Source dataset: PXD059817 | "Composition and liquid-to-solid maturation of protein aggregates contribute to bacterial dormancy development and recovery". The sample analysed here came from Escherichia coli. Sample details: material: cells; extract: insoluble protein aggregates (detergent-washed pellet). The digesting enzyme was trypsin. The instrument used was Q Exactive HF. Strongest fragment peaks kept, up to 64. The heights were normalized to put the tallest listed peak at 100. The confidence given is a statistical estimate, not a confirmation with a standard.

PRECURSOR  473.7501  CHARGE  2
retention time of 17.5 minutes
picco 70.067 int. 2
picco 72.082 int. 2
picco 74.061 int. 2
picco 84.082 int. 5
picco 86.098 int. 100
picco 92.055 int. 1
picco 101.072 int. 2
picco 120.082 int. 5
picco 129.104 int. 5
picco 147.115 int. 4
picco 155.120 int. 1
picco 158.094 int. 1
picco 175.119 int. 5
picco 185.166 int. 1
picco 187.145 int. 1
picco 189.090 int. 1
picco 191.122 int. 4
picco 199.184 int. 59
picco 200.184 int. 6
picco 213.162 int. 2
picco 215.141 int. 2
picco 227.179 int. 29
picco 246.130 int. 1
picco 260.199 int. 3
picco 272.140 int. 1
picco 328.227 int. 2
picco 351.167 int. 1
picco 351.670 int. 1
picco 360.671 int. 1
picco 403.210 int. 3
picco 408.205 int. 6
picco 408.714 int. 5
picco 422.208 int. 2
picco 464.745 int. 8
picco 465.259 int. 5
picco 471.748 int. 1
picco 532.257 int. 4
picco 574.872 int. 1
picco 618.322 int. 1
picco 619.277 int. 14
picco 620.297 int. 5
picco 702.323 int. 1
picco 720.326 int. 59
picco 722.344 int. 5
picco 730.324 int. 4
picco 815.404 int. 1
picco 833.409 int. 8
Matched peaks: 175.12 is y1 +R, 403.21 is y3 +NN, 532.26 is y4 +E, 619.28 is y5 +S, 720.33 is y6 +T, 360.67 is y6++, 833.41 is y7 +L, 227.18 is b2 +IL, 328.23 is b3 +T, 158.09 is y1-NH3, 272.14 is y2-NH3, 702.32 is y6-H2O, 351.67 is y6-H2O++, 815.40 is y7-H2O, 408.21 is y7-H2O++, 199.18 is a2, 464.75 is precursor-H2O++, 187.15 is internal LT-CO, 189.09 is internal TS, 215.14 is internal LT, 74.06 is imm T, 86.10 is imm L/I
Candidates:
1. ILTSENNR (very strong)
Elemental formula: C38H67N13O15 | Calculated mass: 945.4880 Da | Precursor error: -2.4 ppm | Intensity explained: 81% | Cleavages seen: 6 of 7 | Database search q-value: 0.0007 | Protein: Riboflavin synthase (ribC, P0AFU8) | Protein positions: 112-119 | Organism: Escherichia coli | Measured neutral mass: 945.486 Da